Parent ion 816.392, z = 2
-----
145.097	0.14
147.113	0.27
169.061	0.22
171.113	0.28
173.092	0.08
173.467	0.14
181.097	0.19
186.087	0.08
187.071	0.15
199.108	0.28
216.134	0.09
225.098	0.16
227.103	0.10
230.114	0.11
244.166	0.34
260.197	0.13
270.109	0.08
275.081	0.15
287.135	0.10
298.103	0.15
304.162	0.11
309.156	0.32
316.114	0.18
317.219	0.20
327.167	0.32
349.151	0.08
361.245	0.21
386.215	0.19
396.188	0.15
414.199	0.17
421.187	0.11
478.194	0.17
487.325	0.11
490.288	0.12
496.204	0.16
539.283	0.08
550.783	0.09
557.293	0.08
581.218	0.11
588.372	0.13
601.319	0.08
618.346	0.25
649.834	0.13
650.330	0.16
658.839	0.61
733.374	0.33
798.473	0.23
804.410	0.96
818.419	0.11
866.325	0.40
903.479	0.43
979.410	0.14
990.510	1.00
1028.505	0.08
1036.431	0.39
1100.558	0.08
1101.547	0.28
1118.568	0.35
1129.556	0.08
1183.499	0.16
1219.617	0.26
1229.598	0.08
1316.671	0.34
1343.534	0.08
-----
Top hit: EGEPTQSVADQETIK (prob. 99%)
Mods: none; Calculated monoisotopic mass: 1630.7686 Da; Backbone bonds with an ion: 13 of 14; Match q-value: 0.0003; Measured neutral mass: 1630.769 Da; Order not fixed by the main ion series: E1-G2
Marked peaks: y_1+ 147.113; b_2-H2O+ 169.061; internal-VA 171.113; internal-PT-H2O 181.097; b_2+ 187.071; internal-PT 199.108; internal-EP 227.103; internal-TQ 230.114; y_2+ 260.197; b_3-H2O+ 298.103; internal-PTQ-H2O 309.156; b_3+ 316.114; internal-PTQ 327.167; y_3+ 361.245; internal-PTQS 414.199; y_4+ 490.288; b_5-H2O+ 496.204; y_10-H2O++ 550.783; y_5-NH3+ 601.319; y_5+ 618.346; y_12-H2O++ 649.834; y_12-NH3++ 650.330; y_12++ 658.839; y_6+ 733.374; y_7+ 804.410; y_8+ 903.479; y_9+ 990.510; y_10-H2O+ 1100.558; y_10-NH3+ 1101.547; y_10+ 1118.568; y_11+ 1219.617; y_12+ 1316.671
Likely co-fragmented peptide: TANC[+57.0215]FGLGNNC[+57.0215]C[+57.0215]NK (2+, m/z 815.33): b_2+ 173.092; b_3+ 287.135; y_3+ 421.187; y_4+ 581.218; y_7+ 866.325; y_8+ 979.410; y_9+ 1036.431; y_10+ 1183.499; y_11+ 1343.534

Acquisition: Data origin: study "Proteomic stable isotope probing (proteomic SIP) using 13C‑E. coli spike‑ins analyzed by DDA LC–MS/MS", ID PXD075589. Proteins were cut into peptides with trypsin. Mass spectrometer Orbitrap Fusion, fragmentation HCD.